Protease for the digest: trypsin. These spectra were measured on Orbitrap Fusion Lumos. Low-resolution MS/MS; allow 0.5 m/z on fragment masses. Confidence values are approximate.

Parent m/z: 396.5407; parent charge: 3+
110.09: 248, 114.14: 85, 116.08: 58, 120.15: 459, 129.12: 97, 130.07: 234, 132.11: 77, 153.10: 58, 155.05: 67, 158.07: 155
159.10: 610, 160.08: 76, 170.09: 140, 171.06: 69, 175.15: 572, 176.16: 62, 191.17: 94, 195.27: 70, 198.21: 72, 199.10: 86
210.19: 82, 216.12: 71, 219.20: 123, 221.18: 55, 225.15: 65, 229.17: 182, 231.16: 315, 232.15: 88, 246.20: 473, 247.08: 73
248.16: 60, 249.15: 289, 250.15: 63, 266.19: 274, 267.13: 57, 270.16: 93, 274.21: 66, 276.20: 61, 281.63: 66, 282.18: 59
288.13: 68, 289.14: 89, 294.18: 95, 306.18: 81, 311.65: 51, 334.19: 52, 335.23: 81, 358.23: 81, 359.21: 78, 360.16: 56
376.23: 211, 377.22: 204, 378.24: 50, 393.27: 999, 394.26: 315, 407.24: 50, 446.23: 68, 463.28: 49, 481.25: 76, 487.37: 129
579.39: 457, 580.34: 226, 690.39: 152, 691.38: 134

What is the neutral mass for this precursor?
First m/z − 1.00728, then × 3: 1186.600 Da.

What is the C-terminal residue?
Arginine, i.e. R.

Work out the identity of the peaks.
| m/z | ion |
|---|---|
| 175.15 | y1 +R |
| 246.20 | y2 +A |
| 393.27 | y3 +F |
| 579.39 | y4 +W |
| 266.19 | b2 +KH |
| 481.25 | b4 +QS |
| 229.17 | y2-NH3 |
| 690.39 | y5-NH3 |
| 249.15 | b2-NH3 |
| 376.23 | b3-H2O or y3-NH3 |
| 110.09 | imm(H) |
| 120.15 | imm(F) |
| 159.10 | imm(W) |
| 580.34 | y4 iso1 |

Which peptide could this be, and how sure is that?
KHQSQWFAR (prob. 99%)